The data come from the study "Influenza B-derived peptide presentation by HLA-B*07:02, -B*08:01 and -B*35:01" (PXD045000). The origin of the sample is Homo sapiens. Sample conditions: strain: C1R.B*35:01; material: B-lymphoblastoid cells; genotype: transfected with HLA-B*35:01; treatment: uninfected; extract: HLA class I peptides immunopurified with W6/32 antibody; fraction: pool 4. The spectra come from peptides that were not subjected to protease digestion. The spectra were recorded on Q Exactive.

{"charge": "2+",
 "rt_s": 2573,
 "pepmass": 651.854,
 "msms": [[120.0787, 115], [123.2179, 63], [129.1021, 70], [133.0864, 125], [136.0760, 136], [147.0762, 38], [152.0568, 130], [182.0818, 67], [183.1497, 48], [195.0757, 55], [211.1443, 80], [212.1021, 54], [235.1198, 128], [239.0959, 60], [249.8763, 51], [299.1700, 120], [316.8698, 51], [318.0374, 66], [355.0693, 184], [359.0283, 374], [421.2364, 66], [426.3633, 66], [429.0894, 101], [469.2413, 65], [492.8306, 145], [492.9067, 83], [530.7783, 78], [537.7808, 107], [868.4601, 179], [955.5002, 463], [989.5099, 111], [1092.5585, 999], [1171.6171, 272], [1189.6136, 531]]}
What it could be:
* IPHSTKRFPGY - firm
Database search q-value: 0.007
Protein match: Large ribosomal subunit protein uL18 (RPL5, P46777)
Location: 173-183
Organism: Homo sapiens
Neutral mass: 1301.693 Da
Ions assigned: 120.08 (imm. F), 136.08 (imm. Y), 182.08 (y(1)+), 183.15 (a(2)+), 211.14 (b(2)+), 235.12 (internal-PH), 537.78 (y(9)-H2O++), 868.46 (y(7)+), 955.50 (y(8)+), 1092.56 (y(9)+), 1189.61 (y(10)+)